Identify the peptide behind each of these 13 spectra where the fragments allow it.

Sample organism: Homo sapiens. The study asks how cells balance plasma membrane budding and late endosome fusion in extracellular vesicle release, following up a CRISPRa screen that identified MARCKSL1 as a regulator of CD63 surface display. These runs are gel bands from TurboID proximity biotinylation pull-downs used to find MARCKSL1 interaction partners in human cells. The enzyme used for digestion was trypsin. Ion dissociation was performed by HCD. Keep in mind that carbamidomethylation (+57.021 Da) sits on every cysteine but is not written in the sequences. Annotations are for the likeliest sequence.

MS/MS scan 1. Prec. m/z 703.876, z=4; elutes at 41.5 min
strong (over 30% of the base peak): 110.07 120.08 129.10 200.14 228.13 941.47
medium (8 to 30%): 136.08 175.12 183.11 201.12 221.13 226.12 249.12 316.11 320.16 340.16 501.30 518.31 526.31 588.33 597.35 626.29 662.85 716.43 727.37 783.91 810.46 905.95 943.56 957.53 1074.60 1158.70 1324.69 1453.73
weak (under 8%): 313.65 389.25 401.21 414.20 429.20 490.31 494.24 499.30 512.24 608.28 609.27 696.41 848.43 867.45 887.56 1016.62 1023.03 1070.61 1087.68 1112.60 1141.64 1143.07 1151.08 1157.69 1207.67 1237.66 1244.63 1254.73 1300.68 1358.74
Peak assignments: -
Candidates, best first: none found

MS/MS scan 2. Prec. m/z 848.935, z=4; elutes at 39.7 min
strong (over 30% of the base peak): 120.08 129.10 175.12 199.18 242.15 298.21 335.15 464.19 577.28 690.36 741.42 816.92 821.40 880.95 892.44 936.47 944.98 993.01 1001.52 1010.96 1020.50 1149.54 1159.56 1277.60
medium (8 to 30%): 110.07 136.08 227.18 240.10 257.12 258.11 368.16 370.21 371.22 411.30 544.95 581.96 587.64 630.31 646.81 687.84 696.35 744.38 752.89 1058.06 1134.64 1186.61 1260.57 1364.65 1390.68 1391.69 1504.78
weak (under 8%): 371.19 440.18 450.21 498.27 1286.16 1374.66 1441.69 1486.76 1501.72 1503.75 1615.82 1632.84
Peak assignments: y1 +R at 175.12 | y2 +C at 335.15 | y3 +E at 464.19 | y4 +L at 577.28 | y5 +L at 690.36 | y6 +M at 821.40 | y7 +A at 892.44 | y8 +Q at 1020.50 | y9 +E at 1149.54 | y10 +Q at 1277.60 | y11 +L at 1390.68 | y12 +L at 1503.75 | b2 +QL at 242.15 | b3 +E at 371.19 | b10++ at 646.81 | b11 +V at 1391.69 | b11++ at 696.35 | b12 +L at 1504.78 | b12++ at 752.89 | b13 +Q at 1632.84 | b13++ at 816.92 | b13+++ at 544.95 | b14++ +Q at 880.95 | b14+++ at 587.64 | b15++ +Q at 944.98 | b16++ +L at 1001.52 | b17++ +L at 1058.06 | b19++ +QE at 1186.61 | b21++ +QA at 1286.16 | y10-NH3 at 1260.57 | b11-NH3 at 1374.66 | b11-NH3++ at 687.84 | b12-H2O at 1486.76 | b12-NH3++ at 744.38 | b13-NH3 at 1615.82 | b15-NH3++ at 936.47 | b16-NH3++ at 993.01 | int LL-CO at 199.18 | int LL at 227.18 | int EQ-H2O at 240.10 | int QQ at 257.12 | int EQ at 258.11 | int LQQ at 370.21 | int LQQQ at 498.27 | imm H at 110.07
Candidates, best first:
1) QLEEEQRHLEVLQQQLLQEQAMLLECR via the M+1 peak (prob. 0.98)
Protein match: Mitogen-activated protein kinase kinase kinase kinase 4 (MAP4K4, O95819)
Position in protein: 471-497

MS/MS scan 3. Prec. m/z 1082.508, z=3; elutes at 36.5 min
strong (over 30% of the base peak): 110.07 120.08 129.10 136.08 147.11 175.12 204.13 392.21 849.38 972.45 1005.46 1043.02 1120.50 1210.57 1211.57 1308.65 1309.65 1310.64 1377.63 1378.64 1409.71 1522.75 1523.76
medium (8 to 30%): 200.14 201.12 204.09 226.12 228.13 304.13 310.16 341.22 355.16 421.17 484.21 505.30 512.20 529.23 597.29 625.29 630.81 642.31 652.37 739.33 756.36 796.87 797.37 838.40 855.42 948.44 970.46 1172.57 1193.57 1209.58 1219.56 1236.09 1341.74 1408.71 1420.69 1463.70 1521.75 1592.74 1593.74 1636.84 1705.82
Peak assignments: y1 +K at 147.11 | y2 +G at 204.13 | y7 at 849.38 | y8 +V at 948.44 | y9 +G at 1005.46 | y10 +N(deam) at 1120.50 | y11 +V at 1219.56 | y13 +GT at 1377.63 | b9 at 972.45 | b11 +SL at 1172.57 | b14 +SGF at 1463.70 | b15 +E at 1592.74 | b15++ at 796.87 | b16 +L at 1705.82 | y1-H2O at 129.10 | int SGFE at 421.17 | imm H at 110.07 | imm F at 120.08 | imm Y at 136.08 | b15++ M+1 at 797.37 | y13 M+1 at 1378.64 | b15 M+1 at 1593.74
Candidates, best first:
1) NASGQTHYLSLSGFELYGTVN(deam)GVCEDQLGK (prob. 0.90)
Protein match: E3 ubiquitin-protein ligase HECTD1 (HECTD1, Q9ULT8)
Position in protein: 1221-1250

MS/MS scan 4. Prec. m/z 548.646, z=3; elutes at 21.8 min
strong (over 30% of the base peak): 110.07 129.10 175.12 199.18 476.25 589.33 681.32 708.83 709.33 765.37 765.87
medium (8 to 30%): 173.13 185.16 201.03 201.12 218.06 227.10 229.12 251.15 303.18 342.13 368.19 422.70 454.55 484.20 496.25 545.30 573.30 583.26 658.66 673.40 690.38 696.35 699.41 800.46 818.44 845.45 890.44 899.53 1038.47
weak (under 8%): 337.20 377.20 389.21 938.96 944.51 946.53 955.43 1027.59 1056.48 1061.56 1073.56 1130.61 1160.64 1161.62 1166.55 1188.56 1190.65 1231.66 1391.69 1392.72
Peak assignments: y1 +R at 175.12 | y6 at 673.40 | y6++ at 337.20 | y8 +GD at 845.45 | y9 +V at 944.51 | y10 +E at 1073.56 | b7 at 699.41
Candidates, best first:
1) KLSAAVEVGDAAEVKR via the M+1 peak (prob. 0.60)
2) anything else (prob. 0.40)

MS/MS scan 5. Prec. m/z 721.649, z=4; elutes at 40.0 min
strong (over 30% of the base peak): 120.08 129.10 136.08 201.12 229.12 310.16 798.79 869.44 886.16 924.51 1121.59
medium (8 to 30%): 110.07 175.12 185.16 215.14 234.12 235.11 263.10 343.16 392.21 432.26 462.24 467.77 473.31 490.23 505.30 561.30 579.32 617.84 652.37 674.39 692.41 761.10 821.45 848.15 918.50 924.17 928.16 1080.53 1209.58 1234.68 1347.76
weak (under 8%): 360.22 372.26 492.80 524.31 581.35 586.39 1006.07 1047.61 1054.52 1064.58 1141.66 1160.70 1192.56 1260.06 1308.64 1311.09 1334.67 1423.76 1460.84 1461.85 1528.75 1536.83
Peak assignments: y1 +R at 175.12 | y4 +GIS at 432.26 | y5 +F at 579.32 | y6 +I at 692.41 | y7 +E at 821.45 | y9 +DK at 1064.58 | y10 +G at 1121.59 | y10++ at 561.30 | y11 +I at 1234.68 | y11++ at 617.84 | y12 +I at 1347.76 | y12++ at 674.39 | y13 +L at 1460.84 | y16++ +PVK(bio) at 1006.07 | y18+++ +NR at 761.10 | y19+++ +I at 798.79 | y22+++ +DNF at 924.17 | b2 +LD at 229.12 | b3 +N at 343.16 | b4 +F at 490.23 | b10 at 1423.76 | b11 +L at 1536.83 | a2 at 201.12 | a4 at 462.24 | imm F at 120.08 | y22+++ M+1 at 924.51 | y13 M+1 at 1461.85
Candidates, best first:
1) LDNFINRPVK(bio)LIIGDKEIFGISR (prob. 0.85)
2) anything else (prob. 0.15)
Protein match: Bifunctional ligase/repressor BirA (birA, P06709)
Position in protein: 268-290

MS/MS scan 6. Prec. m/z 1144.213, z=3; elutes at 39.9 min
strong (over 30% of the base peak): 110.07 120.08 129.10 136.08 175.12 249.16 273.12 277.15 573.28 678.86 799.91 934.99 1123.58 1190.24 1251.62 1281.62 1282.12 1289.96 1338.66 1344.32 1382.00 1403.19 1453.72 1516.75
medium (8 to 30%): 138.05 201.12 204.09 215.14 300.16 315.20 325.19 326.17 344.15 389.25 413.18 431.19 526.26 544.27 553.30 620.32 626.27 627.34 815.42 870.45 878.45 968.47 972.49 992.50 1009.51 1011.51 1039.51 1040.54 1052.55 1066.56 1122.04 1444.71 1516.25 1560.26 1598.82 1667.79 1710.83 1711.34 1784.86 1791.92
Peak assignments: y5 at 626.27 | b5 at 573.28 | b8 +PSL at 870.45 | b10 +LG at 1040.54 | b19++ at 1009.51 | b21++ +LN(deam) at 1123.58 | b24++ +MGE at 1282.12 | b25++ +I at 1338.66 | b26++ +E at 1403.19 | b27++ +T at 1453.72 | b13-NH3++ at 678.86 | b27-H2O++ at 1444.71 | int NAS at 273.12 | int GEI at 300.16 | int LDD at 344.15 | imm F at 120.08 | imm Y at 136.08
Candidates, best first:
1) MVRADPSLLGFSVNASSERLN(deam)MGEIETLDDY (prob. 0.50)
2) MVRADPSLLGFSVN(deam)ASSERLNMGEIETLDDY (prob. 0.35)
3) anything else (prob. 0.15)
Too few site-determining ions to place the modification firmly.

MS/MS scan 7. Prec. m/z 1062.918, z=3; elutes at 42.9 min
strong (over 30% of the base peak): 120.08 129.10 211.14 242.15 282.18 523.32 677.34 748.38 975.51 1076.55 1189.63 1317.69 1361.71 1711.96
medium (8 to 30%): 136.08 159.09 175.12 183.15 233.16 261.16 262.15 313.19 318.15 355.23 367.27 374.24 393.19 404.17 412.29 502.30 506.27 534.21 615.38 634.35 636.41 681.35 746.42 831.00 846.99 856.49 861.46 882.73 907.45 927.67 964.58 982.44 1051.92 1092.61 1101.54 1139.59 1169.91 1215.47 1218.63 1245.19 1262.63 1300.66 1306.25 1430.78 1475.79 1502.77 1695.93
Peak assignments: y1 +R at 175.12 | y2 +S at 262.15 | y3 +M at 393.19 | y4 +I at 506.27 | y6 +GN at 677.34 | y7 +A at 748.38 | y8 +I at 861.46 | y9 +N at 975.51 | y10 +T at 1076.55 | y11 +I at 1189.63 | y12 +Q at 1317.69 | y13 +L at 1430.78 | y16 +PLA at 1711.96 | y16++ at 856.49 | b2 +FI at 261.16 | b3 +L at 374.24 | b4 +Q at 502.30 | b5 +I at 615.38 | b6 +M at 746.42 | b10 at 1262.63 | b11 +V at 1361.71 | y12-NH3 at 1300.66 | a2 at 233.16 | int LP-CO at 183.15 | int LP at 211.14 | int LQ at 242.15 | int PLA at 282.18 | int ALQ at 313.19 | int ILQ at 355.23 | int PLALQ at 523.32 | int IMCE at 534.21 | int PLALQI at 636.41 | imm F at 120.08
Candidates, best first:
1) FILQIMCELNVLPLALQITNIAGNIMSR via the M+1 peak (prob. 0.99)
Protein match: DNA polymerase alpha catalytic subunit (POLA1, P09884)
Position in protein: 751-778

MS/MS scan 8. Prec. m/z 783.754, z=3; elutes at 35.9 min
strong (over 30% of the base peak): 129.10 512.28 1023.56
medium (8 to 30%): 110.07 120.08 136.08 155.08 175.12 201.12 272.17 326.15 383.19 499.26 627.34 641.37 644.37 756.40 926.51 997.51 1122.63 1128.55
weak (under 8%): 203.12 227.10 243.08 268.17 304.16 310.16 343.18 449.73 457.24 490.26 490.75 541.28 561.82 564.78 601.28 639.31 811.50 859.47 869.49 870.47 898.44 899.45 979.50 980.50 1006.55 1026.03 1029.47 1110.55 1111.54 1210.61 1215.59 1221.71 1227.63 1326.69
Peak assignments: y1 +R at 175.12 | y2 +P at 272.17 | y6 at 641.37 | y7 +D at 756.40 | y8 +L at 869.49 | y9 +G at 926.51 | y10 +P at 1023.56 | y10++ at 512.28 | y11 +V at 1122.63 | y11++ at 561.82 | y12 +V at 1221.71 | b2 +VT at 201.12 | b4 +QQ at 457.24 | b6 +GL at 627.34 | b8 +K(bio)M(ox) at 1128.55 | b8++ at 564.78 | b9 +V at 1227.63 | b10 +V at 1326.69 | y10-NH3 at 1006.55 | b8-H2O at 1110.55 | b8-NH3 at 1111.54 | int PG at 155.08 | int PGL at 268.17 | int PGLD at 383.19 | int K(bio)M(ox)V at 601.28
Candidates, best first:
1) VTQQGLK(bio)M(ox)VVPGLDGAQIPR (prob. 0.90)
Protein match: Fatty acid synthase (FASN, P49327)
Position in protein: 1152-1171

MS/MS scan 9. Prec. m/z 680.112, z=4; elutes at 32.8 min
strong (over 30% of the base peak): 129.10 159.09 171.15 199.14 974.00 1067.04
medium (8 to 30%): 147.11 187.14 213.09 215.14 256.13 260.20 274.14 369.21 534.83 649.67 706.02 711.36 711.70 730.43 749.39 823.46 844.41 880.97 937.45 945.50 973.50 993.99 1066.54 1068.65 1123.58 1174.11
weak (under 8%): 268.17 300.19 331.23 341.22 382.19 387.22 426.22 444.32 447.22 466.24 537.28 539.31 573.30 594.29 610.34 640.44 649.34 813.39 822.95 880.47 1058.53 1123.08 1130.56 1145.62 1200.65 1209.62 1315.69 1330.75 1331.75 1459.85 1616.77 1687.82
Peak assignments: -
Candidates, best first: none found

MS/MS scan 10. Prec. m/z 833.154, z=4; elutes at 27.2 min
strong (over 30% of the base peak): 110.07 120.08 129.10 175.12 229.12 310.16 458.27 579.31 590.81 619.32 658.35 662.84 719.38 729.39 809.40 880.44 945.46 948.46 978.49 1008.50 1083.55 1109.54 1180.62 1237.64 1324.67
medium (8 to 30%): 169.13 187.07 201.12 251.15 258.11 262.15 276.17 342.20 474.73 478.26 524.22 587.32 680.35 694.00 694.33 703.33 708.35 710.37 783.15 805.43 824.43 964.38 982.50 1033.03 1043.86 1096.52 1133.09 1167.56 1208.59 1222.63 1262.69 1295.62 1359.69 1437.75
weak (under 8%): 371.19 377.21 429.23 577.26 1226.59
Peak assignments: y1 +R at 175.12 | y2 +T at 276.17 | y3 +T at 377.21 | y4 +T at 478.26 | y5 +T at 579.31 | y6 +E at 708.35 | y7 +T at 809.40 | y8 +A at 880.44 | y9 +Q at 1008.50 | y10 +T at 1109.54 | y11 +I at 1222.63 | y12 +H at 1359.69 | y12++ at 680.35 | y15++ +K(bio)HI at 982.50 | y16++ +T at 1033.03 | y17++ +T at 1083.55 | y18++ +V at 1133.09 | b2 +GE at 187.07 | b5 +FKD at 577.26 | b8 +EEE at 964.38 | b16+++ at 703.33 | b9-H2O++ at 524.22 | int TTK(bio)H at 694.33 | imm H at 110.07 | imm F at 120.08
Candidates, best first:
1) GEFKDEEETVTTK(bio)HIHITQATETTTTR (prob. 0.90)
Protein match: Clathrin interactor 1 (CLINT1, Q14677)
Position in protein: 248-274

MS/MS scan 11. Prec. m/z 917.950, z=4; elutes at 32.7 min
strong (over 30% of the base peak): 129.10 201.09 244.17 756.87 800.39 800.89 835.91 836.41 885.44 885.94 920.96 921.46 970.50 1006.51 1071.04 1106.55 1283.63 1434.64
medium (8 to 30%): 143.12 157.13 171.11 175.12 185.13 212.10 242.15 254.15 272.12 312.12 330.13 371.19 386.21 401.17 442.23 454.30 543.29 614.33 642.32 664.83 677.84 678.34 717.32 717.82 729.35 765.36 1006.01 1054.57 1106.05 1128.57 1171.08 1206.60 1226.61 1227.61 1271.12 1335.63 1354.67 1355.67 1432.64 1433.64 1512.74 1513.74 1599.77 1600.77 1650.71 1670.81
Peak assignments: y2 +PK at 244.17 | y4 +PL at 454.30 | y11 at 1054.57 | y13 +GD at 1226.61 | y14 +G at 1283.63 | y14++ at 642.32 | y15 +A at 1354.67 | y15++ at 677.84 | y17 +GT at 1512.74 | y17++ at 756.87 | y18 +S at 1599.77 | y18++ at 800.39 | y19 +A at 1670.81 | y19++ at 835.91 | y20++ +V at 885.44 | y21++ +A at 920.96 | y22++ +V at 970.50 | y23++ +A at 1006.01 | y25++ +AE at 1106.05 | b6 at 543.29 | b7 +A at 614.33 | b12 at 1128.57 | b14++ +EA at 664.83 | b15++ +E at 729.35 | y1-H2O at 129.10 | int AV-CO at 143.12 | int AV at 171.11 | int EA at 201.09 | int AVA at 242.15 | int AEA at 272.12 | int EEA-H2O at 312.12 | int EEA at 330.13 | int AEAV at 371.19 | int GTQV at 386.21 | int EAEA at 401.17 | y15++ M+1 at 678.34 | y18++ M+1 at 800.89 | y19++ M+1 at 836.41 | y20++ M+1 at 885.94 | y21++ M+1 at 921.46 | y23++ M+1 at 1006.51 | y25++ M+1 at 1106.55 | y13 M+1 at 1227.61 | y15 M+1 at 1355.67 | y17 M+1 at 1513.74 | y18 M+1 at 1600.77
Candidates, best first:
1) ASKGAQAGTQVEEAEAEAVAVASGTAGGDDGGASGRPLPK via the M+1 peak (prob. 0.90)
Protein match: Anion exchange protein 2 (SLC4A2, P04920)
Position in protein: 186-225

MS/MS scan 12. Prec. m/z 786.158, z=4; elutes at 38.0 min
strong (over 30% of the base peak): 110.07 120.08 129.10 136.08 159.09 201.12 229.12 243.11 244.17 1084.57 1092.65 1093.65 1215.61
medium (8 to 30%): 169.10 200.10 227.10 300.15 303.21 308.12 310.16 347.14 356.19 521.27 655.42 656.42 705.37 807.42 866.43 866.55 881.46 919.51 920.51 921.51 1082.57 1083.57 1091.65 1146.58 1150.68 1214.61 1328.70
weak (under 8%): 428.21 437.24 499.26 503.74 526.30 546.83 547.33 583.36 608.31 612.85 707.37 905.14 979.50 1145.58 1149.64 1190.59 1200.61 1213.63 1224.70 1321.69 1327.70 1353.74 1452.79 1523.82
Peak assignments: y2 +PK at 244.17 | y12 at 1452.79 | y13 +A at 1523.82 | y24++ at 1321.69 | y24+++ at 881.46 | y25+++ +A at 905.14 | b2 +DL at 229.12 | b3 +A at 300.15 | b4 +Q at 428.21 | b5 +A at 499.26 | y1-H2O at 129.10 | a2 at 201.12 | int QGG at 243.11 | imm H at 110.07 | imm F at 120.08
Candidates, best first:
1) DLAQAPDMQGGHAVLIASEEQFKVFTLPK via the M+1 peak (prob. 0.90)
Protein match: Lethal(2) giant larvae protein homolog 1 (LLGL1, Q15334)
Position in protein: 812-840

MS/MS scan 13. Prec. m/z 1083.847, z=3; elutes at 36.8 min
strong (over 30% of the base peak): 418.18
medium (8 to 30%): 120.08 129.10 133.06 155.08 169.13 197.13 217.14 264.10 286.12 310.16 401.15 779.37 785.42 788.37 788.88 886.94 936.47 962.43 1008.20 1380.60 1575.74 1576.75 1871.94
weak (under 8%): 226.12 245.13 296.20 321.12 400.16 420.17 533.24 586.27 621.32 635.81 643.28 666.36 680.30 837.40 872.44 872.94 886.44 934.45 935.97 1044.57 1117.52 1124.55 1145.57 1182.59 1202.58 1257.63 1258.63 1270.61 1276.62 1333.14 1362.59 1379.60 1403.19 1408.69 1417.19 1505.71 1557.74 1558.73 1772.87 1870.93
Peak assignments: y1 +N at 133.06 | y2 +M at 264.10 | y3 +G at 321.12 | y4 +P at 418.18 | y6 +PA at 586.27 | y7 +G at 643.28 | y14 at 1379.60 | b2 +MI at 245.13 | b9 at 1270.61 | b9++ at 635.81 | b12 +FSA at 1575.74 | b12++ at 788.37 | b14++ +PV at 886.44 | b15 +V at 1870.93 | b15++ at 935.97 | y4-H2O at 400.16 | y4-NH3 at 401.15 | y14-NH3 at 1362.59 | b5-H2O at 621.32 | b12-H2O at 1557.74 | b12-H2O++ at 779.37 | a2 at 217.14 | int GP at 155.08 | int PV-CO at 169.13 | int PV at 197.13 | int GPA at 226.12 | int PGM at 286.12 | int PVV at 296.20 | int PSSFN at 533.24 | int PSSFNF at 680.30 | imm F at 120.08 | b12++ M+1 at 788.88 | b14++ M+1 at 886.94 | b15++ M+1 at 936.47 | y14 M+1 at 1380.60 | b12-H2O M+1 at 1558.73 | b12 M+1 at 1576.75 | b15 M+1 at 1871.94
Candidates, best first:
1) MIEKHGGYK(bio)FSAPVVPSSFNFGGPAPGMN (prob. 0.35)
2) anything else (prob. 0.65)